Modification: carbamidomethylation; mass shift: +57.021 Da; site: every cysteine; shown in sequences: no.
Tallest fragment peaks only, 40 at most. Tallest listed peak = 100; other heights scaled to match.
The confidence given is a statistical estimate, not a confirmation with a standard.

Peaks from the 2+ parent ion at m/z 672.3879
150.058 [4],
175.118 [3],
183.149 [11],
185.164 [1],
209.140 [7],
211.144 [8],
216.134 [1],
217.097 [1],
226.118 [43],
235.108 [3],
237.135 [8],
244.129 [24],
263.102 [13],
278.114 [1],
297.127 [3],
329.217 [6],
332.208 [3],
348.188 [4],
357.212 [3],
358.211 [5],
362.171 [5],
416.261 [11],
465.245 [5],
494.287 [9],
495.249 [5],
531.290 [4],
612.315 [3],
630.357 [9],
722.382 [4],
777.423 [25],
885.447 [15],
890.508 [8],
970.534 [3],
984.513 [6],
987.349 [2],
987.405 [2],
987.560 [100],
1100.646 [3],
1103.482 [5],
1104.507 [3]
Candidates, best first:
#1 GSVIPLFVDQIR (very high)
Mods: none | Molecular formula: C62H102N16O17 | Share of listed intensity explained: 74% | Bond coverage: 8 of 11 | Protein: UDP-glucose 4-epimerase (capE, Q6MME2) | Neutral mass: 1342.761 Da | Order not shown by the fragments: G1-V3, Q10-I11
Labelled peaks:
150.058 [4] none,
175.118 [3] y1+,
183.149 [11] int IP-CO,
185.164 [1] none,
209.140 [7] none,
211.144 [8] int IP,
216.134 [1] a3+,
217.097 [1] none,
226.118 [43] b3-H2O+,
235.108 [3] none,
237.135 [8] none,
244.129 [24] b3+,
263.102 [13] none,
278.114 [1] none,
297.127 [3] none,
329.217 [6] a4+,
332.208 [3] none,
348.188 [4] none,
357.212 [3] b4+,
358.211 [5] int PLF,
362.171 [5] int FVD,
416.261 [11] y3+,
465.245 [5] none,
494.287 [9] y8++,
495.249 [5] none,
531.290 [4] y4+,
612.315 [3] none,
630.357 [9] y5+,
722.382 [4] none,
777.423 [25] y6+,
885.447 [15] none,
890.508 [8] y7+,
970.534 [3] y8-NH3+,
984.513 [6] none,
987.349 [2] none,
987.405 [2] none,
987.560 [100] y8+,
1100.646 [3] y9+,
1103.482 [5] none,
1104.507 [3] none

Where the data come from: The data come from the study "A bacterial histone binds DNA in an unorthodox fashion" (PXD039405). Conditions of this sample: organism: Bdellovibrio bacteriovorus; material: cells; extract: whole cell extract; method: Q Exactive, HCD, 120 min gradient. Proteolysis: trypsin. Ions fragmented via HCD.